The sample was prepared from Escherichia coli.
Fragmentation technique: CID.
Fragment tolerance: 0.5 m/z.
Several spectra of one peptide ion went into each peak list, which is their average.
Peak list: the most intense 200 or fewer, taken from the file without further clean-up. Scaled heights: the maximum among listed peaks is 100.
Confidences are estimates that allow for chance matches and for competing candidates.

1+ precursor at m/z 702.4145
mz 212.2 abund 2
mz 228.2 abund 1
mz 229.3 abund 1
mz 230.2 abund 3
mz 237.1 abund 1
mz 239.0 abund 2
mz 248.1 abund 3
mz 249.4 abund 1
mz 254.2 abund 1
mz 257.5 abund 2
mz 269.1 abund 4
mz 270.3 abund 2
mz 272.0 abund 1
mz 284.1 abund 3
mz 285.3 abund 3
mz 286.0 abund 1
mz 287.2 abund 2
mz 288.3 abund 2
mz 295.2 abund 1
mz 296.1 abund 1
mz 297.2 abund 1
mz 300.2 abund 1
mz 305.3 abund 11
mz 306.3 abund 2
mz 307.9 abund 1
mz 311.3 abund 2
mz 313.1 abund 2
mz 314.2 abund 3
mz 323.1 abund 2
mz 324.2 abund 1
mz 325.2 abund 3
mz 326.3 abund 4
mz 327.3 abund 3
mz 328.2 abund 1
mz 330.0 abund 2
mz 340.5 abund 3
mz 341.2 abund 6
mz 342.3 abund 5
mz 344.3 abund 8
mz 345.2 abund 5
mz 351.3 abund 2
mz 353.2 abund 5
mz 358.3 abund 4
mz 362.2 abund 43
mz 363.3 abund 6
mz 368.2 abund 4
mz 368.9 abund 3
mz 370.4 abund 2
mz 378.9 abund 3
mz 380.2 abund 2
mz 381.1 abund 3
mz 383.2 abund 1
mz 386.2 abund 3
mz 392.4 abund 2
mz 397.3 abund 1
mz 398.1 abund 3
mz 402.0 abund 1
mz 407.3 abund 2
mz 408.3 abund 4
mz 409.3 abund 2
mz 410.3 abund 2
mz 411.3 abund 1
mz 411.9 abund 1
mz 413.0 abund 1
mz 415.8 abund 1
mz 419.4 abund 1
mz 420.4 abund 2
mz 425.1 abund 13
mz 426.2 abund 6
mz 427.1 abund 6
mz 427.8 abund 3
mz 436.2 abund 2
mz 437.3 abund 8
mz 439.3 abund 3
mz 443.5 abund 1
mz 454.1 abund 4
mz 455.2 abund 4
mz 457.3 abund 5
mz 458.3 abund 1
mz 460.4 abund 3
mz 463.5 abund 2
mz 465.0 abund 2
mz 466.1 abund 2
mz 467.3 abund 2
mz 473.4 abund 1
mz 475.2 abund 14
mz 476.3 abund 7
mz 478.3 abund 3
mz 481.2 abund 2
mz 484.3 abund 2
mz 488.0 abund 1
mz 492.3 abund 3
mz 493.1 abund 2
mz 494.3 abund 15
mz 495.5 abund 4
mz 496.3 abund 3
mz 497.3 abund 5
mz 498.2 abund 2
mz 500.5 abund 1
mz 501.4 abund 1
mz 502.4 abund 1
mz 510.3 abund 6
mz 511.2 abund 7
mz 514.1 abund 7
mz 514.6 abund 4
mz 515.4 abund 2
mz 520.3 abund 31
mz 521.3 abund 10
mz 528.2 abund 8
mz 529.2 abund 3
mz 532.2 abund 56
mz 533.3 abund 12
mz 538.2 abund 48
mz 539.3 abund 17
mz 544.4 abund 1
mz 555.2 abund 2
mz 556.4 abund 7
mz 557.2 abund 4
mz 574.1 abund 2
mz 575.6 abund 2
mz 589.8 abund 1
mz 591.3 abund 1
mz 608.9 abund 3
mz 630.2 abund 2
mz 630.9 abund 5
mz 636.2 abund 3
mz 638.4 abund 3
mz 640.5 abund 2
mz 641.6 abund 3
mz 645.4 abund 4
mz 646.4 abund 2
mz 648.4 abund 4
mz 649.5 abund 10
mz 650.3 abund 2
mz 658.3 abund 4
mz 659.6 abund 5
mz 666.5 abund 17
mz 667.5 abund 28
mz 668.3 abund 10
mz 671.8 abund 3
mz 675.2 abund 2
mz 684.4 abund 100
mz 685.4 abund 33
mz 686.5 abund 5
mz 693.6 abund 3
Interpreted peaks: 684.4 [precursor-H2O], 532.2 [y6], 538.2 [b7-H2O], 362.2 [y4], 539.3 [b7-H2O iso1], 475.2 [y5], 533.3 [y6 iso1], 305.3 [y3], 363.3 [y4 iso1]
Rank 1: GLGIGGTK (99%)
PTMs: none
Chemical formula: C30H55N9O10
Explained intensity: 37%
Bonds covered: 4 of 7
From protein: tRNA-specific 2-thiouridylase MnmA (mnmA, P25745)
Position in protein: 245-252
Order taken from the database: G1-L2, G6-K8